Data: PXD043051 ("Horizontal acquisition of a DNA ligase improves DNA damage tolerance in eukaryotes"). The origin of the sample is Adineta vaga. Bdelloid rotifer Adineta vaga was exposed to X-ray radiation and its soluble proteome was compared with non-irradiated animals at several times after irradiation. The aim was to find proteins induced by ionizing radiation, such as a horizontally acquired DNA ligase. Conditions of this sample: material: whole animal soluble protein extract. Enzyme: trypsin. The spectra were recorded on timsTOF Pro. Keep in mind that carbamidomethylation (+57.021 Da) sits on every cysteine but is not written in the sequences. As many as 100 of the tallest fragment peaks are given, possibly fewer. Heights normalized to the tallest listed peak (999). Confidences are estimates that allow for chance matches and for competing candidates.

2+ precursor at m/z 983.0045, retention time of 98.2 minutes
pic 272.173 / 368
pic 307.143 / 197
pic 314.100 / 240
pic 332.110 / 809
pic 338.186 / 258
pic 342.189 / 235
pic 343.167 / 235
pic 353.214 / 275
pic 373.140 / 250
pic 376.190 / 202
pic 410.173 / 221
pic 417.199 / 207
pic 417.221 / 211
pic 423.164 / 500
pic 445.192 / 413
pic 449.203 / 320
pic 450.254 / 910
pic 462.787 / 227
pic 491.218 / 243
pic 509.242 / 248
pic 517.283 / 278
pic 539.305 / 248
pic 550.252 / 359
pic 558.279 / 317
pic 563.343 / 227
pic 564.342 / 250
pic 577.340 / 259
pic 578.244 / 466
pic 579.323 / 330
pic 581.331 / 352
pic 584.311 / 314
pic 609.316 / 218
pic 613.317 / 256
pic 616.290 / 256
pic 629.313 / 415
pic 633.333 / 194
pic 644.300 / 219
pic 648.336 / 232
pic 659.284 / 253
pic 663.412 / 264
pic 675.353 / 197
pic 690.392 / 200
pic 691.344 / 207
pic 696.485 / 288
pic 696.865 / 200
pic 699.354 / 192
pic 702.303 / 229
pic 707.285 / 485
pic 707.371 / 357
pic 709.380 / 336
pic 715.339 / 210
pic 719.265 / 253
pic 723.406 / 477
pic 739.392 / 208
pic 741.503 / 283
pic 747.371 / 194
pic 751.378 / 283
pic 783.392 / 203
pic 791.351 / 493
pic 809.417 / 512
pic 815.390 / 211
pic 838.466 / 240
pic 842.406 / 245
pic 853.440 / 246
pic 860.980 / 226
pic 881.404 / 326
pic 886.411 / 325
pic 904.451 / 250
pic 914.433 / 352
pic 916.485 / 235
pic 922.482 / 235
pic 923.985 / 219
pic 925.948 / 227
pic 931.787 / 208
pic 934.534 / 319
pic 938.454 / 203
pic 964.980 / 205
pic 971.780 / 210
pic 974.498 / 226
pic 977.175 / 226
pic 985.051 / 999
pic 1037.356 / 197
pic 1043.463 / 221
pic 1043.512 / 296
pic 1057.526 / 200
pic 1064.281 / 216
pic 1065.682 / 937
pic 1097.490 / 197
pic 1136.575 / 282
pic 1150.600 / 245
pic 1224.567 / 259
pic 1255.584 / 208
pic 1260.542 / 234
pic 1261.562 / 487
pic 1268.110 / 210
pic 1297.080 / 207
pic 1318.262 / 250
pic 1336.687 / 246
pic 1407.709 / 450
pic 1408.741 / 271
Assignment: DTDIIAWDLITEAGLYR
Match confidence: almost certain
Lower-ranked matches: -
Elemental formula: C89H137N21O29; Monoisotopic mass: 1963.9891 Da; Share of listed intensity explained: 20%; Precursor neutral mass: 1963.994 Da; Order not fixed by the main ion series: D1-D3, D8-L9, T11-E12, A13-L15, Y16-R17
Peak annotations: b3 = 332.110 | y7 = 809.417 | y12 = 1407.709 | b6 = 629.313 | b4 = 445.192 | y5 = 579.323 | b5 = 558.279 | b9 = 1043.512 | y2 = 338.186 | y11 = 1336.687 | y10 = 1150.600 | b3-H2O = 314.100 | y16-H2O++ = 916.485 | y8 = 922.482 | prec-NH3++ = 974.498 | b7 = 815.390 | a4 = 417.199 | y6-NH3 = 691.344